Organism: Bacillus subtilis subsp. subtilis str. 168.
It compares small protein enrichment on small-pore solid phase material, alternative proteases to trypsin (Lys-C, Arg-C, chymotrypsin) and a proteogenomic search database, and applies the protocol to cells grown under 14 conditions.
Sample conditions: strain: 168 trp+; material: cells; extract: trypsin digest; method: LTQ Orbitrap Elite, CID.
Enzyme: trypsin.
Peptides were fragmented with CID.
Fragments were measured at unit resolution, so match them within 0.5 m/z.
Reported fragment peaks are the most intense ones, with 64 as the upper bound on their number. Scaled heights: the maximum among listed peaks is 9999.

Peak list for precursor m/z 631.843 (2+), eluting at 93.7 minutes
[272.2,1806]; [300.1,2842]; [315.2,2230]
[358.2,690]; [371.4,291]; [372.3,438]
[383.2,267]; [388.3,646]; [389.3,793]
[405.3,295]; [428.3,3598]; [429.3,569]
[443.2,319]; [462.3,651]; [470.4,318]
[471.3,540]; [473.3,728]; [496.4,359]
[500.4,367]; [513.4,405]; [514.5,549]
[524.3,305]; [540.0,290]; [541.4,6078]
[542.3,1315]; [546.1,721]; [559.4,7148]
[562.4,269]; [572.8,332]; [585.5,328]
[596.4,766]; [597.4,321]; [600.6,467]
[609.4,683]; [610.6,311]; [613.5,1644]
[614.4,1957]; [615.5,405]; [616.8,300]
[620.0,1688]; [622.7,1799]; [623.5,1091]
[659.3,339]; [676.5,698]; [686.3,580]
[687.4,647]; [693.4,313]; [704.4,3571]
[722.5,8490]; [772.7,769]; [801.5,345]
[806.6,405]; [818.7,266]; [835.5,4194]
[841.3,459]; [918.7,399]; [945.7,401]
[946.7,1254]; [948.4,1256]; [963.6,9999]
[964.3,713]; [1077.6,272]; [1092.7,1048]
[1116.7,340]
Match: [+57.0215]-IEQLYPFPAK
Est. probability: 85%
Modifications: carbamidomethylation on the N-terminus | Calculated mass: 1261.6707 Da | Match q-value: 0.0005 | Taxon: Bacillus subtilis | Precursor neutral mass: 1261.671 Da
What each peak is:
315.2: y3+
462.3: y4+
559.4: y5+
722.5: y6+
835.5: y7+
963.6: y8+
1092.7: y9+
300.1: b2+
428.3: b3+
541.4: b4+
704.4: b5+
801.5: b6+
948.4: b7+
1116.7: b9+
524.3: b4-NH3+
686.3: b5-H2O+
687.4: b5-NH3+
272.2: a2+
513.4: a4+
676.5: a5+
622.7: parent-H2O++
429.3: b3+ isotope